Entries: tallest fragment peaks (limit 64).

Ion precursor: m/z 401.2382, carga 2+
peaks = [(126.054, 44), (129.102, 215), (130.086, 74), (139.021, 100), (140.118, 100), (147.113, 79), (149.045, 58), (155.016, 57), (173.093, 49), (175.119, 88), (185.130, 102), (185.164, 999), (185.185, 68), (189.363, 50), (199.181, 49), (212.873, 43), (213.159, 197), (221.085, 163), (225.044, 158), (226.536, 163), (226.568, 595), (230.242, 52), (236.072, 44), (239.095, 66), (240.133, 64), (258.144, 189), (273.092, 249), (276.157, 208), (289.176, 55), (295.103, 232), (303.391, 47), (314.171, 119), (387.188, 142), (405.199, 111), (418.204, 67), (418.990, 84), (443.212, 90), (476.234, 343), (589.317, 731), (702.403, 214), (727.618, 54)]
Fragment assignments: {"a2": 185.164, "y5": 589.317, "y4": 476.234, "y1-18": 129.102, "y6": 702.403, "y2": 276.157, "b2": 213.159, "y2-18": 258.144, "y3-18": 387.188, "IAE internal": 314.171, "y3": 405.199, "IA internal": 185.130, "IAEE internal": 443.212, "y1": 147.113, "y1-17": 130.086}
Possible identities:
1. VIIAEEK - 99%
Mods: none | Monoisotopic mass: 800.4644 Da | Matched intensity: 58% | Bond coverage: 6 of 6 | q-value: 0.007 | Neutral mass: 800.462 Da | Order not shown by the fragments: none

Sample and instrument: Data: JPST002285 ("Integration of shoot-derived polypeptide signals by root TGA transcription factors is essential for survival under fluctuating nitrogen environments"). Derived from Arabidopsis thaliana. The study asks how root TGA1 and TGA4 transcription factors integrate shoot-derived nitrogen deficiency signals (CEPD1, CEPD2, CEPDL2) and sufficiency signals (GrxS1-S8) to regulate high-affinity nitrate uptake in Arabidopsis. Protease: trypsin. MS instrument: Orbitrap Exploris 480 | fragmentation: HCD.